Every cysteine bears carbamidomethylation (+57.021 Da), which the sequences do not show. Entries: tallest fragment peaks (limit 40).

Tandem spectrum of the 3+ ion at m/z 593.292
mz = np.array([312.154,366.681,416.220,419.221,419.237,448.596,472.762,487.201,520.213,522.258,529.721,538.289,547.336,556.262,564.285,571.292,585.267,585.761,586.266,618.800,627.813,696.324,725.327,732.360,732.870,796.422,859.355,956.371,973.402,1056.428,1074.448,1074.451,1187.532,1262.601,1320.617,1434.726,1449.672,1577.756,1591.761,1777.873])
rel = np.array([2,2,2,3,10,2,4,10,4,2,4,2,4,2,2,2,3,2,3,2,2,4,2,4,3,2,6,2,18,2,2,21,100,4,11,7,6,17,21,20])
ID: SLKEPIRDDAEAHEPA, probability 90%
Elemental formula: C75H120N22O28 | Calculated monoisotopic mass: 1776.8642 Da | Intensity explained: 26% | Source protein: Phosphatidylglycerol--prolipoprotein diacylglyceryl transferase (lgt, B8GZV6) | Position in protein: 287-302 | Organism: Caulobacter vibrioides | Observed mass: 1776.854 Da
Ion assignments:
ion	m/z
y12	1320.617
y13	1449.672
y13^2	725.327
y14	1577.756
y15^3	564.285
b11^2	627.813
b14	1591.761
b5-NH3	538.289
precursor	1777.873

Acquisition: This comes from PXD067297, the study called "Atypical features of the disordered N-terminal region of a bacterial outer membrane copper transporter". Sample source (organism): Caulobacter vibrioides NA1000. Sample conditions: strain: NA1000; medium: PYE. The sample was digested using trypsin. Mass spectrometer: timsTOF Pro.